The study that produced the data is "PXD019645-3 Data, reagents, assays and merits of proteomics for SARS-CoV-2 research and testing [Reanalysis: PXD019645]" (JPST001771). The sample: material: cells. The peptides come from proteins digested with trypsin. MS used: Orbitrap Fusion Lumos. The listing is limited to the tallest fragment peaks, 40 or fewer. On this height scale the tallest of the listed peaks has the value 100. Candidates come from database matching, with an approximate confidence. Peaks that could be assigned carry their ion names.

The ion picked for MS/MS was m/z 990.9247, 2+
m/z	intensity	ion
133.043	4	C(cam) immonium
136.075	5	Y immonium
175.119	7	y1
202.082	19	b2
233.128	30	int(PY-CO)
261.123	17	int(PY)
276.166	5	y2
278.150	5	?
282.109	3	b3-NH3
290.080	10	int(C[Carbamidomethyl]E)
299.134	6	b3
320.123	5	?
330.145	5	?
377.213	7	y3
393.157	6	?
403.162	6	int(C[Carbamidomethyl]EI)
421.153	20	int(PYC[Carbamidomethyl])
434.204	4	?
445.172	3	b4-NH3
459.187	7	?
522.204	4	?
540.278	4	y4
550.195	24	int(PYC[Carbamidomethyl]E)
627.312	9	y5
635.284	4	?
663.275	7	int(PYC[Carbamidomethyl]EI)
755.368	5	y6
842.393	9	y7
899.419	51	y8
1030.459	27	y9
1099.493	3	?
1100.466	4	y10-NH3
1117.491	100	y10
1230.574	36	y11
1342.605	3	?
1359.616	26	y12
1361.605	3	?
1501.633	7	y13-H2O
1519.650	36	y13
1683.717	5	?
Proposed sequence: SNPYC[Carbamidomethyl]EISMGSQSYTTR
Confidence in the match: very strong, 99%
Other candidates: none
Modifications: carbamidomethylation on C5
Theoretical neutral mass: 1979.8353 Da
Share of listed intensity explained: 90%
Backbone bonds with an ion: 15 of 16
Residues the ladder does not order: S1-N2